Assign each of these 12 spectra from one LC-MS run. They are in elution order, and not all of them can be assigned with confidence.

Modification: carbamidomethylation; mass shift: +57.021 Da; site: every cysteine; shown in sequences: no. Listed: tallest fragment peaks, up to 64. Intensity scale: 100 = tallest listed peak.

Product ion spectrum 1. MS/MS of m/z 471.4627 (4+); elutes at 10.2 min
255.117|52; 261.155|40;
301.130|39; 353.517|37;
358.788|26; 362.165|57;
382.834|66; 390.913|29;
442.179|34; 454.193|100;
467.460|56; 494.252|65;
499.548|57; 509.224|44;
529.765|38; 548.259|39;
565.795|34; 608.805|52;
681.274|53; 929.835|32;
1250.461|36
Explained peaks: none
Candidate peptides: unidentified
Neutral mass: 1881.822 Da

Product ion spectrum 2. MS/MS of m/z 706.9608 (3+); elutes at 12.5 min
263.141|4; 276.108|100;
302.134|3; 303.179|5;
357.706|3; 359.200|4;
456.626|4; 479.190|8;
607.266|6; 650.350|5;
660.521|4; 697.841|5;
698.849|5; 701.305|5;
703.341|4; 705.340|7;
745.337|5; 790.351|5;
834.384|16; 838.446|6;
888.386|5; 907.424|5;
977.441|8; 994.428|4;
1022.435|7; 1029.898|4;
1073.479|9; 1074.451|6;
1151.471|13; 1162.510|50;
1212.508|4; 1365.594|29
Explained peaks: none
Candidate peptides: unidentified
Neutral mass: 2117.861 Da

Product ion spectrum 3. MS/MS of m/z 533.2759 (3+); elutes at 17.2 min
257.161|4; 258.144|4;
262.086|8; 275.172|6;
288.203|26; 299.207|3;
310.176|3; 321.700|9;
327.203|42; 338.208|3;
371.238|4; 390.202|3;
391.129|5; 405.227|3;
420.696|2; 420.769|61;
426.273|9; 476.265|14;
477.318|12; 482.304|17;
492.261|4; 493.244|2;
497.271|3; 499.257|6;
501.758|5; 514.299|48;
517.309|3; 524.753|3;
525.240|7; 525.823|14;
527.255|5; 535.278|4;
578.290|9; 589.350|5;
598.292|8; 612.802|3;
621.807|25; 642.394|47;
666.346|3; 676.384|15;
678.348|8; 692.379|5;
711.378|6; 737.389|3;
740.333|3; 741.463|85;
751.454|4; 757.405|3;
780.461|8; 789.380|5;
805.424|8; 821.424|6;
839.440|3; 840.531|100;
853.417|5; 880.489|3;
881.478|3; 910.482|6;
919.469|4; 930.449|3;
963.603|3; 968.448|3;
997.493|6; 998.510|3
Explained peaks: 275.172 [y2 +QK] | 390.202 [y3 +D] | 527.255 [y4 +H] | 598.292 [y5 +A] | 711.378 [y6 +I] | 839.440 [y7 +Q] | 910.482 [y8 +A] | 997.493 [y9 +S] | 499.257 [y9²⁺] | 578.290 [y11²⁺ +SA] | 621.807 [y12²⁺ +S] | 678.348 [y13²⁺ +I] | 257.161 [y2-H2O] | 258.144 [y2-NH3] | 821.424 [y7-H2O] | 612.802 [y12-H2O²⁺] | 338.208 [b3-H2O]
Candidate peptides:
- ELISSASAQIAHDQK, 90%
Share of listed intensity explained: 15%; Cleavages seen: 11 of 14; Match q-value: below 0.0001; Neutral mass: 1596.806 Da
Probable second peptide in the scan: M(+15.99)NESIAMVR, charge 2, m/z 533.75; its peaks: 262.086 [b2] | 391.129 [b3] | 405.227 [y3] | 476.265 [y4] | 589.350 [y5] | 676.384 [y6] | 805.424 [y7] | 919.469 [y8]

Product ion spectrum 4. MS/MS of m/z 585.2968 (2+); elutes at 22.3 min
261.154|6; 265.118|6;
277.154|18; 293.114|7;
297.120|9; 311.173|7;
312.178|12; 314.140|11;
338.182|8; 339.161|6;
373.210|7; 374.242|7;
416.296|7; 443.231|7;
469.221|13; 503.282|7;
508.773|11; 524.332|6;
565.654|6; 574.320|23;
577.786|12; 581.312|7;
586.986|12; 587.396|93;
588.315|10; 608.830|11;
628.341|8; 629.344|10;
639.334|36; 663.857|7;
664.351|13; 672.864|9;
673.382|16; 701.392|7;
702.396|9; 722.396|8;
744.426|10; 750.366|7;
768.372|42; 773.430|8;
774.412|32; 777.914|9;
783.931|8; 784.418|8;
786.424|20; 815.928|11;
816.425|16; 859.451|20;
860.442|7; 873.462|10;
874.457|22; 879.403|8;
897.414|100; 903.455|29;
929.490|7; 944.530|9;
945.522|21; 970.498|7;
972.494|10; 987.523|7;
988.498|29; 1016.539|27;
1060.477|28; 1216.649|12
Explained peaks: none
Candidate peptides: none found
Neutral mass: 1168.579 Da

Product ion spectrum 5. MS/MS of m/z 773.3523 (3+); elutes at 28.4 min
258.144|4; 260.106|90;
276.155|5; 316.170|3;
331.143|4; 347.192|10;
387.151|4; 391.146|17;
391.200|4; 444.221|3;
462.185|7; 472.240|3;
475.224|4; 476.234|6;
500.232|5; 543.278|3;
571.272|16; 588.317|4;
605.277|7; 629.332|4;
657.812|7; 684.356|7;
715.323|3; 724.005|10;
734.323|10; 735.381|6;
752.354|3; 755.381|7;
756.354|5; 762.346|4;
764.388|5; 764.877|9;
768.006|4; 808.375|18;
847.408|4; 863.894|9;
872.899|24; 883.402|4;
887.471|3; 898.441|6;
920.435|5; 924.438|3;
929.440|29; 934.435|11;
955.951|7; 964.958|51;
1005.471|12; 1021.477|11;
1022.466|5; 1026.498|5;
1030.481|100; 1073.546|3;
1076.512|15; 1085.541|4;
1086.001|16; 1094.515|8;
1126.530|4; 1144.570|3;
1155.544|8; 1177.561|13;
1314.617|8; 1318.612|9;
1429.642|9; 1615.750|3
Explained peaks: none
Candidate peptides: unknown
Neutral mass: 2317.035 Da
A peptide near this m/z would explain some peaks: NLYEQYFLGNER, charge 2, m/z 773.37; its peaks: 391.200 [b3] | 475.224 [y4] | 735.381 [y6] | 898.441 [y7] | 1026.498 [y8] | 1155.544 [y9] | 1318.612 [y10]

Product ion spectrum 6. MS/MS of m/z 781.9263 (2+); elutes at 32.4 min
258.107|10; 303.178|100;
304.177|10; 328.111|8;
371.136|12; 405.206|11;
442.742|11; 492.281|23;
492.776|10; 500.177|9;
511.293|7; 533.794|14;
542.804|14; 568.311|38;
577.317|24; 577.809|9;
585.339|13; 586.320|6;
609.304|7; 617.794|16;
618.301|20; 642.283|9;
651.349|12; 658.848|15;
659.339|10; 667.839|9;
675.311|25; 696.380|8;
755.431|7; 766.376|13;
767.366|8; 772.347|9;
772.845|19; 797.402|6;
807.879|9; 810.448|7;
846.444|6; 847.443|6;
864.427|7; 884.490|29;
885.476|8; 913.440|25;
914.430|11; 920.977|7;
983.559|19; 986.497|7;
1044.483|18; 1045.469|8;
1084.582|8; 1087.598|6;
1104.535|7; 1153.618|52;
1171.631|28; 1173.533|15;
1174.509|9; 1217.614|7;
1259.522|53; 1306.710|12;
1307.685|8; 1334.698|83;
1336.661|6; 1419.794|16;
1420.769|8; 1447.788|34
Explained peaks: none
Candidate peptides: no peptide assigned
Neutral mass: 1561.838 Da
A peptide near this m/z would explain some peaks: EMQEMFDFVTER, charge 2, m/z 781.34; its peaks: 405.206 [y3] | 651.349 [y5] | 766.376 [y6] | 913.440 [y7] | 1044.483 [y8]

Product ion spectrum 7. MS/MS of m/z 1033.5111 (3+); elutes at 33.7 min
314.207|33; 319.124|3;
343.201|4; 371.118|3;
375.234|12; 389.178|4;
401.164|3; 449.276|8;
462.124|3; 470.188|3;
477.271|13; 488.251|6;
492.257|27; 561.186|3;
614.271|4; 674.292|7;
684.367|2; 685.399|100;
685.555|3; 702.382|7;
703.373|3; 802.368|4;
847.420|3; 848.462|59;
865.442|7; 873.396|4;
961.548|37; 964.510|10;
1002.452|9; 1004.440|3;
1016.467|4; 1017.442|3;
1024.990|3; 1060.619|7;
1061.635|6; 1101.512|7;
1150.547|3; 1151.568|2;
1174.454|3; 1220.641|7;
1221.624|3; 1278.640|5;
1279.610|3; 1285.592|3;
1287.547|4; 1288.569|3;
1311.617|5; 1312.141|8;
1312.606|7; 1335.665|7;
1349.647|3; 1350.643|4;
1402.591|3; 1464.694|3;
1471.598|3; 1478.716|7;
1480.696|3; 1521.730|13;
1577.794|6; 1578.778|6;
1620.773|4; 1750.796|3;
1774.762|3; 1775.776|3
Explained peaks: 375.234 [y3 +TVR] | 685.399 [y6 +PNV] | 343.201 [y6²⁺] | 848.462 [y7 +Y] | 961.548 [y8 +L] | 1060.619 [y9 +V] | 1220.641 [y10 +C] | 1335.665 [y11 +D] | 1464.694 [y12 +E] | 1521.730 [y13 +G] | 1620.773 [y14 +V] | 1311.617 [y24²⁺] | 314.207 [b3 +TVL] | 477.271 [b4 +Y] | 702.382 [b7 +PGA] | 865.442 [b8 +Y] | 964.510 [b9 +V] | 1278.640 [b12 +GEQ] | 1349.647 [b13 +A] | 1478.716 [b14 +E] | 1577.794 [b15 +V] | 684.367 [b7-H2O] | 847.420 [b8-H2O] | 449.276 [a4] | 389.178 [int. YPGA] | 401.164 [int. VGED] | 462.124 [int. GEDC] | 488.251 [int. LYPN] | 1350.643 [b13 iso1]
Candidate peptides:
- TVLYPGAYVGEQAEVGEDCVLYPNVTVR, 99%
Share of listed intensity explained: 71%; Cleavages seen: 17 of 27; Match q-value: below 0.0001; Neutral mass: 3097.511 Da

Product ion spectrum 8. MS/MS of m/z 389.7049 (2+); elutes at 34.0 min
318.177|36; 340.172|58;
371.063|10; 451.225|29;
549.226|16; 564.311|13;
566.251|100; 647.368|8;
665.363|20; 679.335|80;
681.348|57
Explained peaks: none
Candidate peptides: none found
Neutral mass: 777.395 Da

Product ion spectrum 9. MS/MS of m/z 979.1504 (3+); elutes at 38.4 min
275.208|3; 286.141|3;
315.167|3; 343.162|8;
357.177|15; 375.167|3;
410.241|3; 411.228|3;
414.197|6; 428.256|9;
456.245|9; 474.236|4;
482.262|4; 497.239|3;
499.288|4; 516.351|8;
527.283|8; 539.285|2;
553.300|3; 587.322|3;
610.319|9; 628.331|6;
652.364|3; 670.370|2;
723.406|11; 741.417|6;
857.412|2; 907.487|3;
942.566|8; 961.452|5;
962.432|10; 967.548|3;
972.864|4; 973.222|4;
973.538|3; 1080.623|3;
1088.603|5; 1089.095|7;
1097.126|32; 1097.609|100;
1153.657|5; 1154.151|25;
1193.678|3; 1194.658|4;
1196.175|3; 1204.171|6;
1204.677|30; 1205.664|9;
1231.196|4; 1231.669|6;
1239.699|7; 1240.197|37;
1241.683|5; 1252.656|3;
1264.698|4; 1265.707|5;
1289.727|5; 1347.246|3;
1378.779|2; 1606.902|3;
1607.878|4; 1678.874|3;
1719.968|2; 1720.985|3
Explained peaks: none
Candidate peptides: unidentified
Neutral mass: 2934.429 Da
A peptide near this m/z would explain some peaks: LGADVATLPYNVITQLANHPLTDAGIKK, charge 3, m/z 978.54; its peaks: 275.208 [y2] | 357.177 [b4] | 456.245 [b5] | 516.351 [y5] | 527.283 [b6] | 628.331 [b7] | 741.417 [b8] | 942.566 [y9] | 1264.698 [y12] | 1719.968 [y16]

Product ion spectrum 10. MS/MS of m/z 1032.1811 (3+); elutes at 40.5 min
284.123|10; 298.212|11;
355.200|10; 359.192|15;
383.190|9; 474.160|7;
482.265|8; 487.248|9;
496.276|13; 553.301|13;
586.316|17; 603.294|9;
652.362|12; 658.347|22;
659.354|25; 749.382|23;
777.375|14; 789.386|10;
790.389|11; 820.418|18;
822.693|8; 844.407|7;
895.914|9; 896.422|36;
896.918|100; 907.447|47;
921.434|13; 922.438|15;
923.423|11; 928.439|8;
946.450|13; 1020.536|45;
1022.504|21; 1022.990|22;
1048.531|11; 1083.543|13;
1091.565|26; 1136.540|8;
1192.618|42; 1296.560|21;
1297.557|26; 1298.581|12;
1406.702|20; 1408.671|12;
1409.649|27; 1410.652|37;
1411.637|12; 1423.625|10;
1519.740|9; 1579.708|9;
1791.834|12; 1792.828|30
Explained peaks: none
Candidate peptides: no confident match
Neutral mass: 3093.521 Da

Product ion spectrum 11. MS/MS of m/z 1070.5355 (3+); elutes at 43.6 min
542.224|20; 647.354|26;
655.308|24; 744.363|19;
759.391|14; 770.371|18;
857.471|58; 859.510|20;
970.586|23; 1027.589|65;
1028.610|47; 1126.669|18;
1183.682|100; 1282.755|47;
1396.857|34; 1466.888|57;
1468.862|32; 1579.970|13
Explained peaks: none
Candidate peptides: unassigned
Neutral mass: 3208.585 Da
A peptide near this m/z would explain some peaks: NEQSTIALVGVGLPLPLFDR, charge 2, m/z 1070.10; its peaks: 647.354 [y5] | 1027.589 [y9] | 1126.669 [y10] | 1183.682 [y11] | 1282.755 [y12]

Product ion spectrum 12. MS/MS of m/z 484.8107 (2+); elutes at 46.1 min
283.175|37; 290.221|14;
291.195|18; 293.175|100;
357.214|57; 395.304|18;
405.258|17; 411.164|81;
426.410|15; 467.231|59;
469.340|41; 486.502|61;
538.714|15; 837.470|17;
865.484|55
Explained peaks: none
Candidate peptides: no peptide assigned
Neutral mass: 967.607 Da

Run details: Sample origin: Myxococcus xanthus DK 1622. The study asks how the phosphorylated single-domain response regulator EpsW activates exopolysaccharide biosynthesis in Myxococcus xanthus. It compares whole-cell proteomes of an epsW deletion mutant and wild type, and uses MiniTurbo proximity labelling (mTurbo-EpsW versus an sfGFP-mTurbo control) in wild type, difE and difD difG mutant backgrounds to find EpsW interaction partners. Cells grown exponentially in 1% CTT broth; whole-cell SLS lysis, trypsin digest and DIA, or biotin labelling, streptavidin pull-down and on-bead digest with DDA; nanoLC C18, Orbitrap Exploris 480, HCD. Protease for the digest: trypsin. Mass spectrometer: Orbitrap Exploris 480. Fragmentation method: HCD.